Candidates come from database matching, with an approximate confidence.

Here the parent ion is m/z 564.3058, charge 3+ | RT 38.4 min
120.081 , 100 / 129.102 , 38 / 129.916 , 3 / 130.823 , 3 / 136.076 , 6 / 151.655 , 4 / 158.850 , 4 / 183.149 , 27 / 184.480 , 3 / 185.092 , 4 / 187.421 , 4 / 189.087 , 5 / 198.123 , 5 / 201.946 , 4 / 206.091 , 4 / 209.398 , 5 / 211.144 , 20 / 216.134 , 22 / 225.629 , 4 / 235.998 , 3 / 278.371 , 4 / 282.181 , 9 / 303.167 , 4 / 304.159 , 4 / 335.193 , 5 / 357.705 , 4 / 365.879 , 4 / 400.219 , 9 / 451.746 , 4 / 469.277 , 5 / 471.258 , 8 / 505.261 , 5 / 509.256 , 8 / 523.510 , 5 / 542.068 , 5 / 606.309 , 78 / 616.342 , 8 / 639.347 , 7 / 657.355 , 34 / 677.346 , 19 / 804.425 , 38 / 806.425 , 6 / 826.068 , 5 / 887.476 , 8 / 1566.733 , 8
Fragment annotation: 335.193 = y3 +KST; 509.256 = y5 +SS; 606.309 = y6 +P; 677.346 = y7 +A; 887.476 = y9 +PL; 189.087 = b2 +ST; 471.258 = b5 +KGP; 657.355 = b7 +SV; 804.425 = b8 +F; 639.347 = b7-H2O; 183.149 = internal-PL-CO; 185.092 = internal-PS; 198.123 = internal-SK-H2O; 211.144 = internal-PL; 216.134 = internal-SK; 282.181 = internal-PLA; 303.167 = internal-SSK; 400.219 = internal-PSSK; 120.081 = F immonium
Putative peptide: STKGPSVFPLAPSSKST
Est. probability: 99%
Molecular formula: C75H123N19O25; Intensity explained: 73%; Residues whose order the peaks leave open: S1-T2, K3-P5, S6-V7, P9-L10, K15-T17

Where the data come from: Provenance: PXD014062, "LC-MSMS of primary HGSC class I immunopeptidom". organism=Homo sapiens. Experimental condition: material: ovarian tumor tissue; clinical group: high-grade serous ovarian carcinoma; extract: MHC class I immunoprecipitated peptides (W6/32). Peptides analyzed as is, no protease digest. Tandem mass spectra were obtained on Q Exactive HF.